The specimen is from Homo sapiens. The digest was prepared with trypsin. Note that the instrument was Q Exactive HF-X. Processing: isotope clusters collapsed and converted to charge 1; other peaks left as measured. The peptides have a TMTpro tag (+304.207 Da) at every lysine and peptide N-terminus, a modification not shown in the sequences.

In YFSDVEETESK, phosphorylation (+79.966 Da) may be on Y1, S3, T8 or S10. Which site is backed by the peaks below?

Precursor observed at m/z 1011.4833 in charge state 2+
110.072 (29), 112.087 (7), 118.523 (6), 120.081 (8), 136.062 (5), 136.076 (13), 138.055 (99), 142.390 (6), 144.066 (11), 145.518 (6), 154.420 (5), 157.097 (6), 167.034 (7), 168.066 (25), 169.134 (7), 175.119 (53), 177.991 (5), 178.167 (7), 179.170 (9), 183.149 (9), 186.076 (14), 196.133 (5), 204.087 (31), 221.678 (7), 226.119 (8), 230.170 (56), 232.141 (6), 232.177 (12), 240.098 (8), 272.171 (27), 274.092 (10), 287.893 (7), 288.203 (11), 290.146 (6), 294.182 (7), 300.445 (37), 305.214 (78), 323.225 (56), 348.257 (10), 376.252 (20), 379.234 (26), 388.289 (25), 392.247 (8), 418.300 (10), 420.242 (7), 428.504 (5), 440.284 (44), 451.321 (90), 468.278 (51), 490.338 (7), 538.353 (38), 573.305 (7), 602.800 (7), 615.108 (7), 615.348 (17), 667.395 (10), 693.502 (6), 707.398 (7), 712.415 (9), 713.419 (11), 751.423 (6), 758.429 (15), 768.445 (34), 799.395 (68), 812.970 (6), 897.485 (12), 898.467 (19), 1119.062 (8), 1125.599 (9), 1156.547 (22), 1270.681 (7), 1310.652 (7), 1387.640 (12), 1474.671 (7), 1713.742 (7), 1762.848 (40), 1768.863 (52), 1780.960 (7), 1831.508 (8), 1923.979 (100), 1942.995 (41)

The location is S3: YFS[+79.9663]DVEETESK. The fragment evidence, b1 at 468.278 and b2 at 615.348, agrees with S3 but not with Y1. The modification must be on S3, not on T8, to fit y4 at 768.445, y5 at 897.485 and y7 at 1125.599. The observation of y2 at 538.353, y4 at 768.445 and y5 at 897.485 is consistent with S3 and inconsistent with S10.

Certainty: 99%
Fragment annotation:
ion	m/z
y1	451.32
whole tag	305.21
b4-H3PO4	799.40
b1	468.28
a1	440.28
y2	538.35
y4	768.45
b7-H3PO4	1156.55
b5-H3PO4	898.47
b2	615.35
immonium Y	136.08
y5	897.49
y3	667.40
y7	1125.60
immonium F	120.08
y4-NH3	751.42